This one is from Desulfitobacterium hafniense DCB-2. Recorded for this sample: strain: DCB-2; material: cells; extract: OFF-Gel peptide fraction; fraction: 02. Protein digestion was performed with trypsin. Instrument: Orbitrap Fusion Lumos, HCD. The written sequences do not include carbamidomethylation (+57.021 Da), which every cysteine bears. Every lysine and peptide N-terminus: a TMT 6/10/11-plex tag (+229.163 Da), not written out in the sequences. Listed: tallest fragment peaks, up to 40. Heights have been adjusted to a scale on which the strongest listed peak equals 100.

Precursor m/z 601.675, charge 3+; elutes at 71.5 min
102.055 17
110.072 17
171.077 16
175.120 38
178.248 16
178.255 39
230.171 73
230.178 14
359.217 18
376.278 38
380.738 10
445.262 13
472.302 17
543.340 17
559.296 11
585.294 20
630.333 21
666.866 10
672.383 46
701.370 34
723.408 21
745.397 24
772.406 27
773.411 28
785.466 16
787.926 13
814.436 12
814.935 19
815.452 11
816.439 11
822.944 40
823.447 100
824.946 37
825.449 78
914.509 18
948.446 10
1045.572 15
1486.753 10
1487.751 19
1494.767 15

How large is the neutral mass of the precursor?
A neutral mass of 1802.003 Da follows from (m/z − 1.00728) × 3.

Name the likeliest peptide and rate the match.
1) ELAELEENKNR (prob. 99%)

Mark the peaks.
230.171	whole tag
672.383	b4
175.120	y1
359.217	b1
914.509	b6
102.055	E immonium
543.340	b3
472.302	b2
785.466	b5
445.262	y5^2
380.738	y4^2

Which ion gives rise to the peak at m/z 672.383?
That's b4 at m/z 672.383, in other words the first 4 residues (ELAE), charge 1+.

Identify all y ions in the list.
y1, y4 and y5.

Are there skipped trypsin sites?
The sequence shows 1: after K9.

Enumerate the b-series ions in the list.
b1, b2, b3, b4, b5 and b6.